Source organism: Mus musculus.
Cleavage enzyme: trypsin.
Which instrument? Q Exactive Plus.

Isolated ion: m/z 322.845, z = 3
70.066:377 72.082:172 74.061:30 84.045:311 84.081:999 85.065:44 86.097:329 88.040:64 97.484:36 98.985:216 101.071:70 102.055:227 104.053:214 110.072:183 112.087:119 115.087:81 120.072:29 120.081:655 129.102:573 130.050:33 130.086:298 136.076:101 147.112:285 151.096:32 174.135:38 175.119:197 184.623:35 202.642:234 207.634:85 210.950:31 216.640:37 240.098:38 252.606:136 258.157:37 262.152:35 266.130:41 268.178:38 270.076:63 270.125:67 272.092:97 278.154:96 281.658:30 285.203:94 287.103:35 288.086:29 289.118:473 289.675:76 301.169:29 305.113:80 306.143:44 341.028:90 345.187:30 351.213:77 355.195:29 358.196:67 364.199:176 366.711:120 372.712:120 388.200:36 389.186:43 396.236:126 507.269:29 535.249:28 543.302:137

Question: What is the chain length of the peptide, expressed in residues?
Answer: 7 residues long.

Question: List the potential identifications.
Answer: RKFEQMK
Chance of being right: 95%
Lower-ranked matches: none found

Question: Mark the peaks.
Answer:
- 74.06: y(1)++
- 84.05: E-H2O immonium
- 84.08: K-NH3 immonium
- 101.07: Q immonium
- 102.06: E immonium
- 104.05: M immonium
- 112.09: R-NH3 immonium
- 120.08: F immonium
- 129.10: y(1)-H2O
- 130.09: y(1)-NH3
- 147.11: y(1)
- 207.63: b(3)-H2O++
- 216.64: b(3)++
- 268.18: b(2)-NH3
- 278.15: y(2)
- 285.20: b(2)
- 345.19: b(5)++
- 388.20: y(3)-H2O
- 389.19: y(3)-NH3
- 535.25: y(4)
- 543.30: b(4)-H2O

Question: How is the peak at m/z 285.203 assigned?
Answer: That's b(2) at m/z 285.203, in other words the first 2 residues (RK), charge 1+.

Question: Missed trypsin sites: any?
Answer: 2 altogether: after R1 and K2.

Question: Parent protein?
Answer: Polyadenylate-binding protein 1 (Pabpc1, P29341), residues 278 to 284.

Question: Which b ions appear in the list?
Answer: b2, b3 and b5.